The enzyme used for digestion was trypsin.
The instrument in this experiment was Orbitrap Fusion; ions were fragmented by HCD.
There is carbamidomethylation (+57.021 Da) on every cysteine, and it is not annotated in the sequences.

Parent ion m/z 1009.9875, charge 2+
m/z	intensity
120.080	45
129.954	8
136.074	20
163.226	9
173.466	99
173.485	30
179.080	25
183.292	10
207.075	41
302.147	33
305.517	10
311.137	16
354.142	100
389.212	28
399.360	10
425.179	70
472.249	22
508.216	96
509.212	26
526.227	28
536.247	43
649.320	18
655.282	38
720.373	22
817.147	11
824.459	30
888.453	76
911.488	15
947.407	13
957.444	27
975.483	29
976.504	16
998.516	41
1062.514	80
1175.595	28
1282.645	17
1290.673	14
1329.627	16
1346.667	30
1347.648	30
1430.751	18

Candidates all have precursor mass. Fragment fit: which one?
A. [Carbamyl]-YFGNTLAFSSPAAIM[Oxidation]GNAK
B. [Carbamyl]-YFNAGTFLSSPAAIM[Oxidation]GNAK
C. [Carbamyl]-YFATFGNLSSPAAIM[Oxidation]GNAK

[Carbamyl]-YFATFGNLSSPAAIM[Oxidation]GNAK, option C. For the b and y ions, the match counts are 9 for A, 10 for B and 13 for C.

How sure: good
Identified fragments: 120.080: Imm-F, 136.074: Imm-Y, 179.080: a1, 207.075: b1, 354.142: b2, 389.212: y4, 425.179: b3, 472.249: y5-CH4SO, 508.216: b4-H2O, 526.227: b4, 536.247: y5, 649.320: y6, 655.282: b5-H2O, 720.373: y7, 824.459: y9-CH4SO, 888.453: y9, 911.488: y10-CH4SO, 957.444: b8, 975.483: y10, 998.516: y11-CH4SO, 1062.514: y11, 1175.595: y12, 1329.627: y14-NH3, 1346.667: y14